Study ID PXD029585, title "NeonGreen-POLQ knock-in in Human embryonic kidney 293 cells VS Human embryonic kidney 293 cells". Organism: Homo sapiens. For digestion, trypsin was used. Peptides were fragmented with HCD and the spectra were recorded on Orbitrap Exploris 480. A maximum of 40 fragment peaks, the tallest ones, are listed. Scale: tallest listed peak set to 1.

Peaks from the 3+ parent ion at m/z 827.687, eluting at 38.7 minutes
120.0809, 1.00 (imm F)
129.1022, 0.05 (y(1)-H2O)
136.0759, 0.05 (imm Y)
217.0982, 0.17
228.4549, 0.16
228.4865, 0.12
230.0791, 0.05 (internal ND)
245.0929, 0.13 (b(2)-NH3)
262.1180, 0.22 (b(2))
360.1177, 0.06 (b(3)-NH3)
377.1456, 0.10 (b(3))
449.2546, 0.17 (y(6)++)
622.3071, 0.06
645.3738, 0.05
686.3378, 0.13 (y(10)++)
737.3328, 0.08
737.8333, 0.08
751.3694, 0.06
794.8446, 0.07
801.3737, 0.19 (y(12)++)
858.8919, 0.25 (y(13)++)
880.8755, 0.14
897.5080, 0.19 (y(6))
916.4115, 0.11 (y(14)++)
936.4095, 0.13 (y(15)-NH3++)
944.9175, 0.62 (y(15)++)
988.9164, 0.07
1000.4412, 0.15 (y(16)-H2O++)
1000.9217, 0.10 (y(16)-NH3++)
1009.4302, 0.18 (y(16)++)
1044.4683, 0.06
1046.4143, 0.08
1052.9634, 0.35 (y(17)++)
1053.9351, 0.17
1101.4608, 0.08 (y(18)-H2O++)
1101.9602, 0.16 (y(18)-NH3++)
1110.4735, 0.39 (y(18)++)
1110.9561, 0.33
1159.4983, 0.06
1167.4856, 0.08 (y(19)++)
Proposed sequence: FNDSEGDDTEETEDYRQFRK
Chance of being right: 0.99
Modifications: none
Chemical formula: C103H149N29O43
Explained intensity: 74%
Protein: Bcl-2-associated transcription factor 1 (BCLAF1, Q9NYF8)
Taxon: Homo sapiens
Precursor neutral mass: 2480.039 Da
Order taken from the database: T9-E10, E11-D14, Y15-K20